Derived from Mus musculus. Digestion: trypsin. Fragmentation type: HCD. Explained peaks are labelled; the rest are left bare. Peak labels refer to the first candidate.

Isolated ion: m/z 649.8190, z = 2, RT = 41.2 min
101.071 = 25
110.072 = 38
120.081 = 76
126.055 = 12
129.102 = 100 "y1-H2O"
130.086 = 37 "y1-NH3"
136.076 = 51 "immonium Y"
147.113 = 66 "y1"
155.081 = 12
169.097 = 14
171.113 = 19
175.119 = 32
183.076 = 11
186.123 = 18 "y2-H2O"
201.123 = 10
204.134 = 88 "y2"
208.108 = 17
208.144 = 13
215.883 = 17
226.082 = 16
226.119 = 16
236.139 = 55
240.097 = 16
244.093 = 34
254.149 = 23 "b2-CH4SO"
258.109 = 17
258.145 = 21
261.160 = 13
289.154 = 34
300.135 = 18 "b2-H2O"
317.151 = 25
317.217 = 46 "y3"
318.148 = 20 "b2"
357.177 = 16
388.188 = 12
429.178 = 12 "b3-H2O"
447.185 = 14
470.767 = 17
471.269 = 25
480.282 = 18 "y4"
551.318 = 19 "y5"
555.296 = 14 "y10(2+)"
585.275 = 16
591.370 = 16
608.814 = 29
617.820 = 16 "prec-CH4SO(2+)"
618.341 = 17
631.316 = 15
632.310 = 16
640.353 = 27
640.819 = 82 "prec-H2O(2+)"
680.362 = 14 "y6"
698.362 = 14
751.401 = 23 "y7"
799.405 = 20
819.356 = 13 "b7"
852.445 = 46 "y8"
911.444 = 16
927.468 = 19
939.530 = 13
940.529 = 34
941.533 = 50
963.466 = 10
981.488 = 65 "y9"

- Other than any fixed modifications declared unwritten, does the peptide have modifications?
  Yes. Present: acetylation on the N-terminus and oxidation on M1.

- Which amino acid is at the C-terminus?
  Lysine (K).

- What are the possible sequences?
  [+42.0106]-M[+15.9949]KETAEAYLGK
Confidence in the match: high

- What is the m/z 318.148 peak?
  m/z 318.148 is b2: the first 2 residues (MK), charge 1+.